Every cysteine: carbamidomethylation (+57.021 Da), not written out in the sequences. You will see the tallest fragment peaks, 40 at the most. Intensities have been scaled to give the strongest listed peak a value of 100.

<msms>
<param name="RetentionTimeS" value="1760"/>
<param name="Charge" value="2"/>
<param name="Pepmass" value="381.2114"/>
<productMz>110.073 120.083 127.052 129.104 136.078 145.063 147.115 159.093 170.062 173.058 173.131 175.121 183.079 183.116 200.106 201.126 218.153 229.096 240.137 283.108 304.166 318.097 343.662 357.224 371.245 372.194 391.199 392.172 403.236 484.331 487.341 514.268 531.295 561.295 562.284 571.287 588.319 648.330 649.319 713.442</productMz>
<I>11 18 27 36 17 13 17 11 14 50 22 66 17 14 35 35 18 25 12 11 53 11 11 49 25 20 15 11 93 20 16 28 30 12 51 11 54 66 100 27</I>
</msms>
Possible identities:
1. ISDDLAK - very likely, 90%
2. ISEADVK - long shot, 10%
The evidence is split between these peptides.
Modifications: none; Chemical formula: C32H56N8O13; Monoisotopic mass: 760.3967 Da; Share of listed intensity explained: 19%; Bonds covered: 4 of 6; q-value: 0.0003; Protein match: ADP-dependent (S)-NAD(P)H-hydrate dehydratase (nnrD, A0AAW8RDM8); Neutral mass: 760.408 Da; Stretches of unproven order: D3-L5
Ions assigned for the leading candidate:
648.330	y6
129.104	y1-18
201.126	b2
173.131	a2
218.153	y2
147.115	y1
183.116	b2-18
561.295	y5

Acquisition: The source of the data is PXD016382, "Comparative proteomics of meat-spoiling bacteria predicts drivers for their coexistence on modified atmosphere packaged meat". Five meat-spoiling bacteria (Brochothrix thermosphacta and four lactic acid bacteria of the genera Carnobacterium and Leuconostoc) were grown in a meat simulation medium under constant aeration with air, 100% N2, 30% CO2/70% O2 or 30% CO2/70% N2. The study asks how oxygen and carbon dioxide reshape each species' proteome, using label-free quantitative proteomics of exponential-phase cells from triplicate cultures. Sample conditions: material: bacterial cells; medium: meat simulation medium; time: exponential growth phase. The protein sample was treated with trypsin for digestion. The fragmentation method was HCD, and the measurements were made on Q Exactive HF-X.